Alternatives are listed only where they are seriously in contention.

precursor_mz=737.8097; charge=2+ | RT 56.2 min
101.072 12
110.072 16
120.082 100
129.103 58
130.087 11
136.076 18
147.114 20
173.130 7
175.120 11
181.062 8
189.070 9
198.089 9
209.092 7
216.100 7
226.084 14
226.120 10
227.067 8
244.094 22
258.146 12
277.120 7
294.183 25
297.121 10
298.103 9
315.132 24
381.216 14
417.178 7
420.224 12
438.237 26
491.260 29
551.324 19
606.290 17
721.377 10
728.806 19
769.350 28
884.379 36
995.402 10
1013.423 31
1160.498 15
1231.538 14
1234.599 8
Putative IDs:
1. QDAFEDYDASASR | 99%
Mods: none; Bond coverage: 9 of 12; Observed mass: 1473.605 Da
Assigned peaks:
- y(1), 175.120
- y(4), 420.224
- y(5), 491.260
- y(6), 606.290
- y(7), 769.350
- y(8), 884.379
- y(9), 1013.423
- y(10), 1160.498
- y(11), 1231.538
- b(2), 244.094
- b(3), 315.132
- y(9)-H2O, 995.402
- b(2)-H2O, 226.084
- b(2)-NH3, 227.067
- b(3)-H2O, 297.121
- b(3)-NH3, 298.103
- a(1), 101.072
- a(2), 216.100
- prec-H2O(2+), 728.806
- internal-FE, 277.120
- imm F, 120.082
- imm Y, 136.076

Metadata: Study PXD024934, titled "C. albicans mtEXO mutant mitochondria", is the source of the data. Sample: Candida albicans. The study examines how loss of the main mitochondrial RNA-degrading complex (mtEXO) changes the mitochondrial proteome of Candida albicans. Proteins from mitochondria isolated from mutant and control strains were compared by LC-MS/MS. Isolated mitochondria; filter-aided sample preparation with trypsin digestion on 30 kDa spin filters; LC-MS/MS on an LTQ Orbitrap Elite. Sample details: material: isolated mitochondria; extract: FASP trypsin digest. Protein cleavage by trypsin. MS/MS on LTQ Orbitrap Elite, fragmentation by HCD.